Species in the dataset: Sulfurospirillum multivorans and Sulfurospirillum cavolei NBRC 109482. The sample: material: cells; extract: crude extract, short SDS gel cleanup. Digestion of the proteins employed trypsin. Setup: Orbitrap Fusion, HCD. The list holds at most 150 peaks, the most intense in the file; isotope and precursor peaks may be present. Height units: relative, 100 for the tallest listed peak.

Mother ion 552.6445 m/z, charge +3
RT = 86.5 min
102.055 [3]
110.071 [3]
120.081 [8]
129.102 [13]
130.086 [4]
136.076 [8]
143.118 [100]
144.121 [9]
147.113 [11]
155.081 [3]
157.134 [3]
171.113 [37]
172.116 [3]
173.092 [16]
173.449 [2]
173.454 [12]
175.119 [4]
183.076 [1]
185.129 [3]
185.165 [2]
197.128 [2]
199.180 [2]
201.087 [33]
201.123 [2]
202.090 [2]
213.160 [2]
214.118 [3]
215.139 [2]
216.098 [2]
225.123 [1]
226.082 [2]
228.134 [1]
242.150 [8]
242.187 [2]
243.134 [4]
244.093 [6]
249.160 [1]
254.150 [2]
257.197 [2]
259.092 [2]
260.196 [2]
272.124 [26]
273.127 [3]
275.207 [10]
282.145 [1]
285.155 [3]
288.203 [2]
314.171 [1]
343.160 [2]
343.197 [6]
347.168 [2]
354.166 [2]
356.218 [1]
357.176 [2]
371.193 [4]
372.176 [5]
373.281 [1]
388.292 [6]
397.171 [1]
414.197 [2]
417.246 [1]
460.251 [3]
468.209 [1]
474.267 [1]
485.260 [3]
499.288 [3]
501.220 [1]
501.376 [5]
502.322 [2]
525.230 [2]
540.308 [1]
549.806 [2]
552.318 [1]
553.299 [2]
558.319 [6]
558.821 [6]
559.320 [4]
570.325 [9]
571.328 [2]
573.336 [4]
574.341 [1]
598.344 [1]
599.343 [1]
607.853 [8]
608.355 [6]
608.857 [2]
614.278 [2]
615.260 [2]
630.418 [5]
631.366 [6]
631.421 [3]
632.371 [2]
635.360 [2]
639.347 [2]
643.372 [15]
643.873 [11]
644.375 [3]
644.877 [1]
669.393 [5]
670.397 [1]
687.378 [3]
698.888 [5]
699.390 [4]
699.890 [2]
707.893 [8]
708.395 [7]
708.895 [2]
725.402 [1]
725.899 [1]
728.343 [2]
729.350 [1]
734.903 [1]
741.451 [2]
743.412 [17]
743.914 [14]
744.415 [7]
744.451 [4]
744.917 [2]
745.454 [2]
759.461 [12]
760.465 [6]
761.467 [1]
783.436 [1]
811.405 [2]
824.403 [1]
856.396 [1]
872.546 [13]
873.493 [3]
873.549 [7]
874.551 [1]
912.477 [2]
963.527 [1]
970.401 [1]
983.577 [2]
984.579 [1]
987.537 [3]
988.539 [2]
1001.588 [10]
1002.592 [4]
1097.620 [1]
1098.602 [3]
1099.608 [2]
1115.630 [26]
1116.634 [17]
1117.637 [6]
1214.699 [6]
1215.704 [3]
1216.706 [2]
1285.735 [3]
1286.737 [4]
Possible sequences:
1. GLAEAVNELEELLKK [99%]
Modifications: none
Precursor mass error: -1.5 ppm
Matched intensity: 80%
Cleavages seen: 13 of 14
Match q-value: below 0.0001
Taxon: Sulfurospirillum multivorans
Precursor neutral mass: 1654.912 Da
Fragment annotation:
y1 147.113
y2 275.207
y3 388.292
y4 501.376
y5 630.418
y6 759.461
y7 872.546
y8 1001.588
y9 1115.630
y9++ 558.319
y10 1214.699
y10++ 607.853
y11 1285.735
y11++ 643.372
y12++ 707.893
y13++ 743.412
b2 171.113
b3 242.150
b4 371.193
y1-H2O 129.102
y1-NH3 130.086
y2-H2O 257.197
y6-H2O 741.451
y8-H2O 983.577
y9-H2O 1097.620
y9-NH3 1098.602
y9-NH3++ 549.806
y10-NH3++ 599.343
y12-H2O++ 698.888
y13-NH3++ 734.903
a2 143.118
a4 343.197
internal LA-CO 157.134
internal AE-CO 173.092
internal AE-H2O 183.076
internal LA 185.129
internal AE 201.087
internal VN 214.118
internal EL-CO 215.139
internal NE-CO 216.098
internal EL-H2O 225.123
internal NE-H2O 226.082
internal LK 242.187
internal EL 243.134
internal NE 244.093
internal EE 259.092
internal AEA 272.124
internal AVN 285.155
internal LAE 314.171
internal VNE 343.160
internal ELE-H2O 354.166
internal ELL 356.218
internal NEL 357.176
internal ELE 372.176
internal EAVN 414.197
internal LEEL 485.260
internal ELEE 501.220
imm E 102.055
a2 iso1 144.121
b2 iso1 172.116
internal AE iso1 202.090
internal AEA iso1 273.127
y9++ iso1 558.821
y9++ iso2 559.320
y10++ iso1 608.355
y10++ iso2 608.857
y5 iso1 631.421
y11++ iso1 643.873
y11++ iso2 644.375
y11++ iso3 644.877
y12-H2O++ iso1 699.390
y12-H2O++ iso2 699.890
y12++ iso1 708.395
y12++ iso2 708.895
y13++ iso1 743.914
y13++ iso2 744.415
y13++ iso3 744.917
y6 iso1 760.465
y6 iso2 761.467
y7 iso1 873.549
y7 iso2 874.551
y8-H2O iso1 984.579
y8 iso1 1002.592
y9-NH3 iso1 1099.608
y9 iso1 1116.634
y9 iso2 1117.637
y10 iso1 1215.704
y10 iso2 1216.706
y11 iso1 1286.737